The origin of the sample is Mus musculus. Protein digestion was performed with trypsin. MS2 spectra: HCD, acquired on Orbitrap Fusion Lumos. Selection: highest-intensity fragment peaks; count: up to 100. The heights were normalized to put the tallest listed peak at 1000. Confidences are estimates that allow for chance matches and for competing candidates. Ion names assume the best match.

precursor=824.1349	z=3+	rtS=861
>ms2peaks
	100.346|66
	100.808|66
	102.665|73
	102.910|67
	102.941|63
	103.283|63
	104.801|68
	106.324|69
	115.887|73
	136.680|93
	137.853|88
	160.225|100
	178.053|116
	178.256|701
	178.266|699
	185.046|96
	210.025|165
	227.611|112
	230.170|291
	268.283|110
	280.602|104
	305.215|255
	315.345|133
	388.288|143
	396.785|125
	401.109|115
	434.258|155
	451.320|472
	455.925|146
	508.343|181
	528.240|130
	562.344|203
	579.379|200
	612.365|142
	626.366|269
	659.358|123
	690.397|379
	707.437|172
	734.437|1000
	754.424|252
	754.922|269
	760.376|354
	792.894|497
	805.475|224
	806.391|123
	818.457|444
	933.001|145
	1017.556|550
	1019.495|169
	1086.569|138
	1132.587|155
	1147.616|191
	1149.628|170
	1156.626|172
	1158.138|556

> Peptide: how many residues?
A total of 12 residues.

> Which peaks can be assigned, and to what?
* 451.320 = y1 +K(+304.21)
* 579.379 = y2 +Q
* 707.437 = y3 +Q
* 434.258 = b1 +(+304.21)-E
* 562.344 = b4++ +K(+304.21)EQ
* 626.366 = b5++ +Q
* 690.397 = b6++ +Q
* 754.424 = b7++ +Q
* 818.457 = b8++ +Q
* 305.215 = whole tag
* 754.922 = b7++ iso1

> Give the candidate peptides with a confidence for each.
(+304.21)-EK(+304.21)EQQQQQQQQK(+304.21), 99%

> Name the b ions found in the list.
b1, b4, b5, b6, b7 and b8.